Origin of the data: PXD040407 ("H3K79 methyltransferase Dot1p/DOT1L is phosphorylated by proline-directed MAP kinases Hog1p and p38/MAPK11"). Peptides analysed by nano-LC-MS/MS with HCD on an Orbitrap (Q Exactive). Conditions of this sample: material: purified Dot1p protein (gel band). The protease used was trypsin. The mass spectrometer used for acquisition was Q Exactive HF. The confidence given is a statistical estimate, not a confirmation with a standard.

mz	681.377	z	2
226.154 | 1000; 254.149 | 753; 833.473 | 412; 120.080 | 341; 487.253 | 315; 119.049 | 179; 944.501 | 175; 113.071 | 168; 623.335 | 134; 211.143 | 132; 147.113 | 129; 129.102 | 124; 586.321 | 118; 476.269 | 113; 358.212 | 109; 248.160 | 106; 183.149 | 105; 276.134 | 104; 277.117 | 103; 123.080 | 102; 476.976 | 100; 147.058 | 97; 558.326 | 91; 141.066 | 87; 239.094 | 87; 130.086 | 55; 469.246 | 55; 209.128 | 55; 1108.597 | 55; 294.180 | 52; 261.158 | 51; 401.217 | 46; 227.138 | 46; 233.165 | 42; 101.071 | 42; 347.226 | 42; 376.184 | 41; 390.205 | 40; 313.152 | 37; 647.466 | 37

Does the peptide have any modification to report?
Yes, the peptide is modified: an acetaldehyde adduct on the N-terminus.

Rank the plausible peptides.
* (+26)-NLFQPLFEVTK, probability 85%

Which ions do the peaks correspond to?
226.154 a2, 254.149 b2, 833.473 y7, 120.080 imm F, 487.253 internal-PLFE, 944.501 y8-NH3, 113.071 a1, 623.335 y5, 211.143 internal-PL, 147.113 y1, 129.102 y1-H2O, 586.321 internal-PLFEV, 476.269 y4, 358.212 internal-PLF, 248.160 y2, 183.149 internal-PL-CO, 276.134 internal-FQ, 277.117 internal-FE, 141.066 b1, 130.086 y1-NH3, 1108.597 y9, 261.158 internal-LF, 401.217 b3, 233.165 internal-LF-CO, 101.071 imm Q, 347.226 y3, 376.184 internal-FEV